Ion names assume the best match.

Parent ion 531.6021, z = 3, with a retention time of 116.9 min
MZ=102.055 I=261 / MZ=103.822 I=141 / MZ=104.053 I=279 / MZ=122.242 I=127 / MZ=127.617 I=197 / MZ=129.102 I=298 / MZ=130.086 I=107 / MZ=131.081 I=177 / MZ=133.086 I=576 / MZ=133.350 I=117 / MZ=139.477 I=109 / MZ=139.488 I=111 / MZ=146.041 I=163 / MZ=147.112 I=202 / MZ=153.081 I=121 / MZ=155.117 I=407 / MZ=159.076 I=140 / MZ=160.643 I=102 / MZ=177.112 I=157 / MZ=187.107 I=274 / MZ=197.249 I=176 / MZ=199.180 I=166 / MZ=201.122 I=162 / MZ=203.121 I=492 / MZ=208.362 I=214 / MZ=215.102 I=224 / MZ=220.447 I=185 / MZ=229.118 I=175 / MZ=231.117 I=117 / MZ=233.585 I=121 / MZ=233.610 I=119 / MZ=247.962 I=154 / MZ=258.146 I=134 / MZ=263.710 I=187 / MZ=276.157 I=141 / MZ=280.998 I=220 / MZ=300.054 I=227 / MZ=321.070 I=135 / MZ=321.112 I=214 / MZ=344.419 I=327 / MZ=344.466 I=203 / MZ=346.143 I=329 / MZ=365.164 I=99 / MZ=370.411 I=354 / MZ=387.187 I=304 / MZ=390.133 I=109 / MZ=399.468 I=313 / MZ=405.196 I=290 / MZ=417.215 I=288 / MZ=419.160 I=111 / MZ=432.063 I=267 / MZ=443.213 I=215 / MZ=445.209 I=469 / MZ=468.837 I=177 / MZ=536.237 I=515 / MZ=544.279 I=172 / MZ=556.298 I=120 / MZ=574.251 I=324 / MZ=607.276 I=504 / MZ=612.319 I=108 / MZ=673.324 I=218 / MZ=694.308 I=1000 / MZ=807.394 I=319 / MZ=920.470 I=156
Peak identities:
* 102.055 = E immonium
* 104.053 = M immonium
* 129.102 = y1-H2O
* 130.086 = y1-NH3
* 147.112 = y1
* 203.121 = a2
* 231.117 = b2
* 258.146 = y2-H2O
* 276.157 = y2
* 346.143 = b3
* 387.187 = y3-H2O
* 390.133 = MEE internal
* 405.196 = y3
* 417.215 = a4
* 419.160 = SAME internal
* 443.213 = DVVE internal
* 445.209 = b4
* 536.237 = y4
* 544.279 = b5
* 607.276 = y5
* 673.324 = b6
* 694.308 = y6
* 807.394 = y7
* 920.470 = y8
Best hit: VMDVVELISAMEEK
Probability: 99%
Other possibilities: none close
Chemical formula: C68H117N15O24S2
Calculated monoisotopic mass: 1591.7837 Da
Precursor mass error: +0.5 ppm
Explained intensity: 47%
Bonds covered: 12 of 13
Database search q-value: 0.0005
Protein match: Large ribosomal subunit protein bL12 (rplL, P0A7K4)
Residues: 17-30
Precursor neutral mass: 1591.784 Da

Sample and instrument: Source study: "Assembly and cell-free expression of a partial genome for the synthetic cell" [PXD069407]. Sample details: material: cell-free expression reaction (PURE system); time: 16 h at 37 °C; extract: tryptic digest. The proteins underwent trypsin digestion. What were the spectra measured on? Q Exactive.